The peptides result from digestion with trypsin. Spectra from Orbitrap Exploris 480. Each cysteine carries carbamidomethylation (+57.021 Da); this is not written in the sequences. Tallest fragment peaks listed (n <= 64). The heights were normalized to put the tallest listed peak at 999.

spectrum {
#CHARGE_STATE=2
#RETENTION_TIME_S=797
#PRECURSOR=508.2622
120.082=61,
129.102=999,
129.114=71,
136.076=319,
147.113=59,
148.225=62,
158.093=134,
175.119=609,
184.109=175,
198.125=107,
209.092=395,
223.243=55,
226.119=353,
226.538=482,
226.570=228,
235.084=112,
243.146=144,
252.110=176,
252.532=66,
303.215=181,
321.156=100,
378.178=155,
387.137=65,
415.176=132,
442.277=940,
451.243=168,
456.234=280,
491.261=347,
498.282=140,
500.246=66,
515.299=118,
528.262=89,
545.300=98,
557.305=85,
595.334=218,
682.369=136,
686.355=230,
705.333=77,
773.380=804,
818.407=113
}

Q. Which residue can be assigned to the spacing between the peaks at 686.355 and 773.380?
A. It works out to 87.025, which fits serine (S) (residue mass 87.032).

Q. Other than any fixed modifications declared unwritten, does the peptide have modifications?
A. No modifications to list.

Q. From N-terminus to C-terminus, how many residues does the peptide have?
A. Its length is 9 residues.

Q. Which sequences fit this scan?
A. NKSEDPLGR
Reliability: 99%

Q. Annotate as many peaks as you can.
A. 442.277: y_4, 773.380: y_7, 175.119: y_1, 226.119: b_2-NH3, 686.355: y_6, 451.243: y_8++, 243.146: b_2, 158.093: y_1-NH3, 557.305: y_5, 129.114: immonium R
Probable co-eluting peptide: NHYLNSDSPSHVR [z=3] - 252.110: b_2, 415.176: b_3, 498.282: y_4, 528.262: b_4, 595.334: y_5, 682.369: y_6